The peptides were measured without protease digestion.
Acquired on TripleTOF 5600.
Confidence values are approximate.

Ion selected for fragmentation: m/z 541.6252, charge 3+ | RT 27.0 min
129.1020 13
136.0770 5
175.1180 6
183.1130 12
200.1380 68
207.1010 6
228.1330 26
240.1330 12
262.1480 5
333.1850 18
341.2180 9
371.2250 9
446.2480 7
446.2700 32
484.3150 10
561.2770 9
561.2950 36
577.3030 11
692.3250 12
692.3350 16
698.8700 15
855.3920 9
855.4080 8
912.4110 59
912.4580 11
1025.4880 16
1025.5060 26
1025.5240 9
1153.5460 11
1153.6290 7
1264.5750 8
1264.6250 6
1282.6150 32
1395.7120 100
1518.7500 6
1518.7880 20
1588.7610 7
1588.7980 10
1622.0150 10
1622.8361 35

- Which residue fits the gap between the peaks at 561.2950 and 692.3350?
  Peak-to-peak difference 131.0400; matches methionine (M), residue mass 131.0405.

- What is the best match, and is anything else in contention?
  NLLEKLGYMDLASR - 99%

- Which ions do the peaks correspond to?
  Imm-Y at 136.0770; y1+ at 175.1180; a2+ at 200.1380; b2+ at 228.1330; y2+ at 262.1480; y3+ at 333.1850; b3+ at 341.2180; internal LEK at 371.2250; y4+ at 446.2700; y5+ at 561.2950; y10++ at 577.3030; y6+ at 692.3350; y7+ at 855.4080; y8+ at 912.4110; y9+ at 1025.5060; y11-H2O+ at 1264.6250; y11+ at 1282.6150; y12+ at 1395.7120

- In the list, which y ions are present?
  y1, y2, y3, y4, y5, y6, y7, y8, y9, y10, y11 and y12.

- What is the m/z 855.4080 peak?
  The peak at m/z 855.4080 is assigned to y7+, which represents the last 7 residues (YMDLASR), charge 1+.